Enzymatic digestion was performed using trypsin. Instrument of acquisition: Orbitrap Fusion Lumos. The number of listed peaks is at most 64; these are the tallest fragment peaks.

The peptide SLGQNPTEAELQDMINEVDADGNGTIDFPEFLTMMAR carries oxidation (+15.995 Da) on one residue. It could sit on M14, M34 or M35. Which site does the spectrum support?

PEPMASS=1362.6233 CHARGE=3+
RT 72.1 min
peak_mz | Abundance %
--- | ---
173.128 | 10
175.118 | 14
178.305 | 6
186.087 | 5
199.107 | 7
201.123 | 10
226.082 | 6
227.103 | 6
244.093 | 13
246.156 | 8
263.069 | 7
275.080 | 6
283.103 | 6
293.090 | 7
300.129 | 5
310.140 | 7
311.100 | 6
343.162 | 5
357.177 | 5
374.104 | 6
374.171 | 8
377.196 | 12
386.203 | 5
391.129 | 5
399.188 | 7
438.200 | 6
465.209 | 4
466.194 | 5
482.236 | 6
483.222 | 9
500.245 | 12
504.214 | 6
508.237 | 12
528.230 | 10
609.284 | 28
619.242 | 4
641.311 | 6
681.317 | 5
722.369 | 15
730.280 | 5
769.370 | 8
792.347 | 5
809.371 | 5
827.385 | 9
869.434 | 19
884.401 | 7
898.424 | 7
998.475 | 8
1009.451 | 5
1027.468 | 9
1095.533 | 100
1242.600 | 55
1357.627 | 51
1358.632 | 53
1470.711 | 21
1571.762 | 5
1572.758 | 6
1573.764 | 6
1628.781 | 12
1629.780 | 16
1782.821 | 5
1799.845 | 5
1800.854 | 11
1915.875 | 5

Ion(s) y9 at 1095.533, y10 at 1242.600 and y11 at 1357.627: match for M14, no match for M34. Looking at y9 at 1095.533, y10 at 1242.600 and y11 at 1357.627, the match is with M14, not with M35. The peptide is SLGQNPTEAELQDM[+15.9949]INEVDADGNGTIDFPEFLTMMAR, with the modification on M14.

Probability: 99%
Fragment matches: y1 (175.118); y2 (246.156); y3 (377.196); y4 (508.237); y5 (609.284); y6 (722.369); y7 (869.434); y8 (998.475); y9 (1095.533); y10 (1242.600); y11 (1357.627); y12 (1470.711); y13 (1571.762); y14 (1628.781); y16 (1799.845); b2 (201.123); b4 (386.203); b5 (500.245); b8 (827.385); b9 (898.424); b10 (1027.468); y16-NH3 (1782.821); b5-H2O (482.236); b5-NH3 (483.222); b7-NH3 (681.317); b8-H2O (809.371); b10-H2O (1009.451); a2 (173.128); int(GQ) (186.087); int(PT) (199.107); int(PE) (227.103); int(QD) (244.093); int(DM[+15.9949]) (263.069); int(GQN) (300.129); int(NEV) (343.162); int(LQD) (357.177); int(FPE) (374.171); int(QDM[+15.9949]) (391.129); int(PTEA) (399.188); int(LQDM[+15.9949]) (504.214); int(PTEAE) (528.230); int(PTEAEL) (641.311); y11 isotope (1358.632); y13 isotope (1572.758); y13 2nd isotope (1573.764); y14 isotope (1629.780); y16 isotope (1800.854)